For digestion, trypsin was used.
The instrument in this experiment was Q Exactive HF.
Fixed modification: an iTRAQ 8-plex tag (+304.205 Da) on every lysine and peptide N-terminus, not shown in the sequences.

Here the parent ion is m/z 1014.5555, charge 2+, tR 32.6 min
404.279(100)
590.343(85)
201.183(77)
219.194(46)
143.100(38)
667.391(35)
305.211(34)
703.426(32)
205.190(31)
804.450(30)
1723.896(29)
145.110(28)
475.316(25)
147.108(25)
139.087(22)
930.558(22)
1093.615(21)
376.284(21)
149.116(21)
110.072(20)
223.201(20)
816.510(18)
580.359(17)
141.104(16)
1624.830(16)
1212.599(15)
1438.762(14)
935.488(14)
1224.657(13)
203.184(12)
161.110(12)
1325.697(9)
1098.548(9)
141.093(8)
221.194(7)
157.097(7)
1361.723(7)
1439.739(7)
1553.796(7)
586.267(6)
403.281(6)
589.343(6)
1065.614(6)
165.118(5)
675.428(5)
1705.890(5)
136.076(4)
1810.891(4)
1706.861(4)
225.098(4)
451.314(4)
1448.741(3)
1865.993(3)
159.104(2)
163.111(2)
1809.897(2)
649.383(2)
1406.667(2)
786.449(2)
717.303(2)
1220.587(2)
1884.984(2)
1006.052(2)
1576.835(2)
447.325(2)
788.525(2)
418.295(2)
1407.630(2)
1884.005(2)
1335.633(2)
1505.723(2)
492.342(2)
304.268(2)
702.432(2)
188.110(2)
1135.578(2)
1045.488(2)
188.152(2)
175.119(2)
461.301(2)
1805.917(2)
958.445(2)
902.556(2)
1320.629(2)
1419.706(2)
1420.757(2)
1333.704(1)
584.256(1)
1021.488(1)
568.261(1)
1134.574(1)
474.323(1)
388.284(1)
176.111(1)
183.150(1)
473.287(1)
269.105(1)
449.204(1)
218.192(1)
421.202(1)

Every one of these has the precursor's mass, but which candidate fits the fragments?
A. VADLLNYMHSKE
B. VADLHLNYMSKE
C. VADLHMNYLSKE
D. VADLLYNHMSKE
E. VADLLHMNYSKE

Option A.

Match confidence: very high
Fragment matches:
* 110.07 = immonium H
* 136.08 = immonium Y
* 225.10 = HS internal
* 269.11 = MH internal
* 305.21 = whole tag
* 376.28 = a1
* 404.28 = b1
* 447.33 = a2
* 475.32 = b2
* 580.36 = y2
* 590.34 = b3
* 649.38 = y3-H2O
* 667.39 = y3
* 675.43 = a4
* 703.43 = b4
* 804.45 = y4
* 816.51 = b5
* 902.56 = a6
* 930.56 = b6
* 935.49 = y5
* 1093.62 = b7
* 1098.55 = y6
* 1212.60 = y7
* 1224.66 = b8
* 1361.72 = b9
* 1420.76 = y9-H2O
* 1438.76 = y9
* 1448.74 = b10
* 1553.80 = y10
* 1624.83 = y11